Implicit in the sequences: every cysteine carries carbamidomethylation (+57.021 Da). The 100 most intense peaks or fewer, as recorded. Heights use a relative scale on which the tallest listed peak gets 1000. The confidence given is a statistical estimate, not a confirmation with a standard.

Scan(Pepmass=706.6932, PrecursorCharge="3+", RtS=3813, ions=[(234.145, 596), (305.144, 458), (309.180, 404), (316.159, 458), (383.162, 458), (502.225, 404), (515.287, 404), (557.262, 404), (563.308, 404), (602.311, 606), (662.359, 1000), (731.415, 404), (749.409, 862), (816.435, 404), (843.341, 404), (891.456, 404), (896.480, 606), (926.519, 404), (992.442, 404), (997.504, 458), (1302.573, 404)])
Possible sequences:
1. LFLYEPAGTETFSVESISK - 90%
Matched intensity: 46%; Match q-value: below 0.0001; From protein: N-acyl-aromatic-L-amino acid amidohydrolase (carboxylate-forming) (Acy3, Q91XE4); Position in protein: 153-171; Species: Mus musculus; Neutral mass: 2117.058 Da; Order not fixed by the main ion series: L1-G8, T9-E10, E15-I17, S18-K19
Peak labels: 234.145 y2, 563.308 y5, 662.359 y6, 749.409 y7, 816.435 b7-H2O, 891.456 b8, 896.480 y8, 997.504 y9

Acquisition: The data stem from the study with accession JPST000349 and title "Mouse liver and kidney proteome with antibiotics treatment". The sample originates from Mus musculus. Conditions of this sample: material: kidney. The digesting enzyme was trypsin. Data acquired on TripleTOF 5600.